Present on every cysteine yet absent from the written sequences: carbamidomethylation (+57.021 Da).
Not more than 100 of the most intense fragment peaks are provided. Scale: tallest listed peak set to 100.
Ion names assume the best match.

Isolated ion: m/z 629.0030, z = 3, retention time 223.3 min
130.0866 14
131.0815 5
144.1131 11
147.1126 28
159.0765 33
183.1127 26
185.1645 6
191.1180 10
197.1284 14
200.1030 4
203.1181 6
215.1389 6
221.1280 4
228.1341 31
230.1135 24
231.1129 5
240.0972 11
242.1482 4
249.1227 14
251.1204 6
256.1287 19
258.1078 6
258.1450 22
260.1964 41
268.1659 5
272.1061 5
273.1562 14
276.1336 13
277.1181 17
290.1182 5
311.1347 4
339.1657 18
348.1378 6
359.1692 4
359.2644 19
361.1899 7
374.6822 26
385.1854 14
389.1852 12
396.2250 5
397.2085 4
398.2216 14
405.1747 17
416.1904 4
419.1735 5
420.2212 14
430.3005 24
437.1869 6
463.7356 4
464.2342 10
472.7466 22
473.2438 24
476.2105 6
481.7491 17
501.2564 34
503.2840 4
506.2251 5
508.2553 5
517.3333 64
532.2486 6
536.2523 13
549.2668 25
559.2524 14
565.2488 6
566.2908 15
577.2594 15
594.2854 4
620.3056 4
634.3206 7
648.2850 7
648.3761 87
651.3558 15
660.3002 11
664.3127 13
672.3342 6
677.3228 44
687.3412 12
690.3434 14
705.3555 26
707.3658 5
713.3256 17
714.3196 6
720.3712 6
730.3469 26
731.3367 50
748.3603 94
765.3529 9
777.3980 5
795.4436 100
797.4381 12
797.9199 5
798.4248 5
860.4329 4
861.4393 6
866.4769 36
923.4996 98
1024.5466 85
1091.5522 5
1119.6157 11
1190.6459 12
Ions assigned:
- y1 +K, 147.11
- y2 +I, 260.20
- y3 +V, 359.26
- y4 +A, 430.30
- y5 +S, 517.33
- y6 +M, 648.38
- y7 +F, 795.44
- y7(2+), 398.22
- y8 +A, 866.48
- y9 +G, 923.50
- y10 +T, 1024.55
- b2 +[Carbamyl]-KT, 273.16
- b3 +F, 420.22
- b4 +E, 549.27
- b5 +Q, 677.32
- b5(2+), 339.17
- b6 +A, 748.36
- b6(2+), 374.68
- b7 +L, 861.44
- b8(2+) +T, 481.75
- y1-17, 130.09
- y11-18, 1119.62
- y12-18, 1190.65
- y15-18(2+), 797.92
- b2-17, 256.13
- b5-17, 660.30
- b6-18, 730.35
- b6-17, 731.34
- b8-18(2+), 472.75
- b9-18(2+), 501.26
- a1, 144.11
- internal TG-28, 131.08
- internal TG, 159.08
- internal LT-18, 197.13
- internal QA, 200.10
- internal LT, 215.14
- internal TF-28, 221.13
- internal TGA, 230.11
- internal TF-18, 231.11
- internal EQ-18, 240.10
- internal TF, 249.12
- internal EQ, 258.11
- internal SAV, 258.15
- internal MSA-18, 272.11
- internal GAF, 276.13
- internal FE, 277.12
- internal MSA, 290.12
- internal MSAV, 389.19
- internal FEQ, 405.17
- internal AFMS, 437.19
- internal FEQA, 476.21
- internal TFEQ, 506.23
- b8-18(2+) M+1, 473.24
- y15-18(2+) M+1, 798.42
First choice: [Carbamyl]-KTFEQALTGAFMSAVIK
Certainty: 99%
Chemical formula: C85H137N21O25S | Theoretical neutral mass: 1883.9815 Da | Precursor error: +3.0 ppm | Intensity explained: 76% | Protein match: Transformation/transcription domain-associated protein (TRRAP, Q9Y4A5) | Taxon: Homo sapiens

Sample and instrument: The sample analysed here came from Homo sapiens. Sample conditions: strain: LoVo. Digestion: trypsin. Acquired with HCD fragmentation.